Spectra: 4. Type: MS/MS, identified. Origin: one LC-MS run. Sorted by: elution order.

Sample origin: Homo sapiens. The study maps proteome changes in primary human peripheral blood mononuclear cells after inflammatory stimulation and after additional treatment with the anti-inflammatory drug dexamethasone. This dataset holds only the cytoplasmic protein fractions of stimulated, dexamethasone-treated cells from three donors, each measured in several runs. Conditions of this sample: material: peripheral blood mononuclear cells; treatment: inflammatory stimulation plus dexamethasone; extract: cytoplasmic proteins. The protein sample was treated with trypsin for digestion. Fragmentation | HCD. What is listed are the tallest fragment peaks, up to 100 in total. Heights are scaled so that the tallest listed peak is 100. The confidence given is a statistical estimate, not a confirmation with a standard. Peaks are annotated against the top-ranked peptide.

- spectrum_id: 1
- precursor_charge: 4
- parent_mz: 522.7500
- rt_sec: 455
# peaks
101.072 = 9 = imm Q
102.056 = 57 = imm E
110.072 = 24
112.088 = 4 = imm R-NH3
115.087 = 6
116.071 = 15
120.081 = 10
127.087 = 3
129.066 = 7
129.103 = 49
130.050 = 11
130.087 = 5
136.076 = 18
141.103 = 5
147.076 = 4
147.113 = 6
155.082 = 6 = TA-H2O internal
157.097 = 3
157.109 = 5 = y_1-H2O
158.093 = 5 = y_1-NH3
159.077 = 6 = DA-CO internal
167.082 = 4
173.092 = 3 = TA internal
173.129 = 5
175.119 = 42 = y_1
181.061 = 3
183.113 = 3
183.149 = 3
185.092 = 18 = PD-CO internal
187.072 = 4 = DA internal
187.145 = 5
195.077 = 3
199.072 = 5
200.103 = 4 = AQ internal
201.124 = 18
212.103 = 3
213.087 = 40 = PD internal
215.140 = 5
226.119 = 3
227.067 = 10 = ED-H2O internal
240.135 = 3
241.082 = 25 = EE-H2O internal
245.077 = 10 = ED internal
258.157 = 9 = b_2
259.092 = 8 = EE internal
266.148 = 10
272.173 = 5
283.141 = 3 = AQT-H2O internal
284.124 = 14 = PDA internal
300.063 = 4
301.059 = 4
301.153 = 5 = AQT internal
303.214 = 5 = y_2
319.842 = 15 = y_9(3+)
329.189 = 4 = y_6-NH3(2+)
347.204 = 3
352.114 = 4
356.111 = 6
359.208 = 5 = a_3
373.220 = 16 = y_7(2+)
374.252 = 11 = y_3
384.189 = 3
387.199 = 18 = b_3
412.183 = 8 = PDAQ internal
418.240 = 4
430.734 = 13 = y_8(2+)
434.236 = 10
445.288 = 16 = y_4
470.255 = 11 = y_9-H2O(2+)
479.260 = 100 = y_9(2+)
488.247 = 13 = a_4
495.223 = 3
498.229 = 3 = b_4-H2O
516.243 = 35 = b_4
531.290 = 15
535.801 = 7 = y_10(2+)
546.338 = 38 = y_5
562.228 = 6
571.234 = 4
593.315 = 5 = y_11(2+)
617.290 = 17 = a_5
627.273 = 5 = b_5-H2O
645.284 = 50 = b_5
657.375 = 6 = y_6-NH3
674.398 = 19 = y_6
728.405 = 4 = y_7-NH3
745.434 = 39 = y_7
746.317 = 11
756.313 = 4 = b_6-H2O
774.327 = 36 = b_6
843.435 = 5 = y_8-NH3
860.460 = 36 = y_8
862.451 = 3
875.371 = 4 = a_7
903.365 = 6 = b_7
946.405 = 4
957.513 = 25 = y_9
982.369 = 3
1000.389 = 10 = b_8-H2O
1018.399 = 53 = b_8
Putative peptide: RTEEEEEDLPDAQTAAKR, confident
Chemical formula: C84H138N26O36; Calculated monoisotopic mass: 2086.9767 Da; Mass error: -2.8 ppm

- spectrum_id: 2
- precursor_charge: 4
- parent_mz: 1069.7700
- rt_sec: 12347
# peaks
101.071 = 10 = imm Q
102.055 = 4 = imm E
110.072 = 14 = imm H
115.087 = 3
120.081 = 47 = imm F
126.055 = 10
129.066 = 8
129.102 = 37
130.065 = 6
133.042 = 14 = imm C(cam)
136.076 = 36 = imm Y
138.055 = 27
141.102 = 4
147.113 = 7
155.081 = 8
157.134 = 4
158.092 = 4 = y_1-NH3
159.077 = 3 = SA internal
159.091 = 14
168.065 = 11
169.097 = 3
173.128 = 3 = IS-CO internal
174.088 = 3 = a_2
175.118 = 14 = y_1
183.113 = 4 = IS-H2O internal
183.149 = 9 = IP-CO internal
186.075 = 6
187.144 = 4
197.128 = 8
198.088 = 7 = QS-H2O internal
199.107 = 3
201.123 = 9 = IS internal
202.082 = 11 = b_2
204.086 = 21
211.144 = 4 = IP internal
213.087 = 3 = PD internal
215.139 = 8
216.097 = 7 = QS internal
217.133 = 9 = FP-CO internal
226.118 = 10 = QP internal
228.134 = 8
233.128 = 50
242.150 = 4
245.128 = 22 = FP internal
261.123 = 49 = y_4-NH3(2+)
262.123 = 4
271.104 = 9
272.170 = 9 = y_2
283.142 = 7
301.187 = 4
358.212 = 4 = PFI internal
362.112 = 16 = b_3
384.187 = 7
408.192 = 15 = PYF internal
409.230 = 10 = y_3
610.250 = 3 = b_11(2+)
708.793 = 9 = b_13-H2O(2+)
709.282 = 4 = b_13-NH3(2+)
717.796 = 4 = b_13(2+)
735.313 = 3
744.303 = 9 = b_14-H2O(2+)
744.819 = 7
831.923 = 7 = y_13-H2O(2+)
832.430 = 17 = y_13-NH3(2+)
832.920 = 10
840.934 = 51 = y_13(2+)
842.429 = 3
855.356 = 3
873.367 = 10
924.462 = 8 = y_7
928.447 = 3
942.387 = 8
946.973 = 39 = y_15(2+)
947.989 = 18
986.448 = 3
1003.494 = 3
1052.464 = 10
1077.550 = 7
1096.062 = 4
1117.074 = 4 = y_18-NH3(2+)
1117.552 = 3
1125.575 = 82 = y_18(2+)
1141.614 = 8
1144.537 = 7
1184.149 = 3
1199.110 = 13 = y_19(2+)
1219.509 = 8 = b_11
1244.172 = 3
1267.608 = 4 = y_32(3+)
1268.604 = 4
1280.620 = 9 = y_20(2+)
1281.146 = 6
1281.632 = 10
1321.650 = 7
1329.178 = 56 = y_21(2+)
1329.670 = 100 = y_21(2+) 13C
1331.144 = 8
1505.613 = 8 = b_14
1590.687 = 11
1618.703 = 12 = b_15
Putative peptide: NSC[Carbamidomethyl]ISGERGEEQSAIPYFPFIPDQPFRVEILC[Carbamidomethyl]EHPR with an M+1 precursor, probable
Chemical formula: C189H284N52O58S2; Calculated monoisotopic mass: 4274.0313 Da

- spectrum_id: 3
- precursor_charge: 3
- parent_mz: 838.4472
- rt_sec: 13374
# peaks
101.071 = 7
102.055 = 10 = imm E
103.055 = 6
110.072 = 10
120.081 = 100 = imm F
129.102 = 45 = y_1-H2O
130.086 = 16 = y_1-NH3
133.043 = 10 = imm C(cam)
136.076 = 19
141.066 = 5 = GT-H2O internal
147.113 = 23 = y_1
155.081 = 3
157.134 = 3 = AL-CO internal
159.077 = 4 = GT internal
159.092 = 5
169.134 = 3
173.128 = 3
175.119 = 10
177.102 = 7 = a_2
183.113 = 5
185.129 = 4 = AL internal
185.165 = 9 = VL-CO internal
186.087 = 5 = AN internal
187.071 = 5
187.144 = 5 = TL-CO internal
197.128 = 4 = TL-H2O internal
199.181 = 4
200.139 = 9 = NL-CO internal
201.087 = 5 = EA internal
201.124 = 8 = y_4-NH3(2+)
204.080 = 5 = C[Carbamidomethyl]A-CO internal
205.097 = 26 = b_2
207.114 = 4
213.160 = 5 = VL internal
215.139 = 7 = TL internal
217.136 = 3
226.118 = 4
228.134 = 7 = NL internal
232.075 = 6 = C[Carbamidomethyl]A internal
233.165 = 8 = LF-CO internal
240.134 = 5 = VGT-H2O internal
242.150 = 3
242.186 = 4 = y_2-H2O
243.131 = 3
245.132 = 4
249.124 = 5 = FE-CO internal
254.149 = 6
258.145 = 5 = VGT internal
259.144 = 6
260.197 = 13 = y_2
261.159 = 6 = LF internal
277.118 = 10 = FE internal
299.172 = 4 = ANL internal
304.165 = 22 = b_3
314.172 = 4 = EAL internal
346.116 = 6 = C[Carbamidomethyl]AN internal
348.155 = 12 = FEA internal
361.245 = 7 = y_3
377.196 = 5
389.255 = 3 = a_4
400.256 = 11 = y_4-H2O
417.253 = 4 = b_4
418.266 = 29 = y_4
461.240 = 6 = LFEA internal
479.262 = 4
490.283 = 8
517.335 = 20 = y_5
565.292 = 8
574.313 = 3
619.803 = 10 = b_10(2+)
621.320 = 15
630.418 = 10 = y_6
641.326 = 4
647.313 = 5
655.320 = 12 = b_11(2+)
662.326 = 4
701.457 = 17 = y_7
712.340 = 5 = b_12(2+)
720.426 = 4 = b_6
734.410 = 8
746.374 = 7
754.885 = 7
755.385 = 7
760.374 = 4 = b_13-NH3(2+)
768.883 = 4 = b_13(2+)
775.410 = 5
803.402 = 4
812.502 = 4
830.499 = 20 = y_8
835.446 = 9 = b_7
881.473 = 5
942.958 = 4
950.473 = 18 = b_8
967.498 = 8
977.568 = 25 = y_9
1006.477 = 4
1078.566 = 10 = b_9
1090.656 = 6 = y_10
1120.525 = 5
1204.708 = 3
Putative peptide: FGVLFRDDKC[Carbamidomethyl]ANLFEALVGTLK, confident
Chemical formula: C115H181N29O32S; Calculated monoisotopic mass: 2512.3148 Da; Mass error: +2.0 ppm

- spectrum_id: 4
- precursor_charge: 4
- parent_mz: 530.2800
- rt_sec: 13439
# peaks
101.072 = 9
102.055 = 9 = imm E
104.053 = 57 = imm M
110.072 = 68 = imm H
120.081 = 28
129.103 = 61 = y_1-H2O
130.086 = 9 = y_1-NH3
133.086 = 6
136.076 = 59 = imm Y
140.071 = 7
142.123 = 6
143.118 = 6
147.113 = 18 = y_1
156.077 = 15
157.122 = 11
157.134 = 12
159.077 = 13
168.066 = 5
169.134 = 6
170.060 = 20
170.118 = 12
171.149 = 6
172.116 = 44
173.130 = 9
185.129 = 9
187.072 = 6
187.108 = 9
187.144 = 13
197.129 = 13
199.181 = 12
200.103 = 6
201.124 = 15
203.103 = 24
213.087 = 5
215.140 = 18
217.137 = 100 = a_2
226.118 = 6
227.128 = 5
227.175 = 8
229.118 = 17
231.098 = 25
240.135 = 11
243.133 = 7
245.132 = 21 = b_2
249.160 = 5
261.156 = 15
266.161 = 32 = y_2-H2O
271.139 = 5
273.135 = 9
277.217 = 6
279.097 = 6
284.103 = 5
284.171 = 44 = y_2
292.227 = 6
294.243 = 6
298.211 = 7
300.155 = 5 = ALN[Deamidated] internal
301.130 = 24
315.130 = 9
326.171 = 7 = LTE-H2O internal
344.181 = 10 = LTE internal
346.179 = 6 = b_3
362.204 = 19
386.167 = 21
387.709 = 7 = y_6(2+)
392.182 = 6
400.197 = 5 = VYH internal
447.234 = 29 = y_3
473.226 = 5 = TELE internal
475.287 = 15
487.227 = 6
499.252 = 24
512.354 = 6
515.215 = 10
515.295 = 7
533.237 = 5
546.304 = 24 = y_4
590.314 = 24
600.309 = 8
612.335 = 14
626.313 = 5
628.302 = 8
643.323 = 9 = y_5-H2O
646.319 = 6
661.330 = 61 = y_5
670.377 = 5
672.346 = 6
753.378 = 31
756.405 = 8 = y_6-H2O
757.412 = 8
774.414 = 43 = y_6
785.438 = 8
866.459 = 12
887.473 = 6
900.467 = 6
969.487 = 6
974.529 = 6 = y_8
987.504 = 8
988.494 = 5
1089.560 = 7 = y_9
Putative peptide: MLTELEKALN[Deamidated]SIIDVYHK, probable
Chemical formula: C95H156N22O30S; Calculated monoisotopic mass: 2117.1078 Da; Mass error: -8.0 ppm